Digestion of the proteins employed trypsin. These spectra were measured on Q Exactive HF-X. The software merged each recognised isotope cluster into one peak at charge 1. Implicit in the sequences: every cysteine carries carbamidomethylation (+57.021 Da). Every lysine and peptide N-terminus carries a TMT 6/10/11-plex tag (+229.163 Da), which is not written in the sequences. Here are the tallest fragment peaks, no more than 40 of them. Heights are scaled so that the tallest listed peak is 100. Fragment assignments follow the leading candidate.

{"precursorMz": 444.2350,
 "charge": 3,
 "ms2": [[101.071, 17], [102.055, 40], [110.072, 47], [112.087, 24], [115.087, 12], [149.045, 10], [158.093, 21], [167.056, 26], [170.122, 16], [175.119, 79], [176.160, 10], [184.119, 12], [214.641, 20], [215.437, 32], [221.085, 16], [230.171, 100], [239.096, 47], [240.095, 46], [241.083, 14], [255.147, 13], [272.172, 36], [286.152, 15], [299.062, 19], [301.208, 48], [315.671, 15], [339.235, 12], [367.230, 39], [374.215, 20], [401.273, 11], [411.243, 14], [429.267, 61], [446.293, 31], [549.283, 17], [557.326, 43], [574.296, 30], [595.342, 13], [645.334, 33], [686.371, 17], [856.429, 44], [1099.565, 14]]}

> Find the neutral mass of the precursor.
1329.683 Da. Working: subtract the proton mass 1.00728 from the m/z, then multiply by 3.

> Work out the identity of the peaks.
- 101.07: immonium Q
- 102.06: immonium E
- 112.09: immonium R-NH3
- 158.09: y1-NH3
- 175.12: y1
- 230.17: tag ion
- 286.15: y2-NH3
- 301.21: b1
- 374.22: y3
- 401.27: a2
- 429.27: b2
- 557.33: b3
- 574.30: y5
- 645.33: y6
- 686.37: b4

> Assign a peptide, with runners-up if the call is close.
AQQEAEAAQR
Est. probability: 99%

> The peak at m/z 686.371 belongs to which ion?
It is b4 at m/z 686.371: the first 4 residues (AQQE), charge 1+.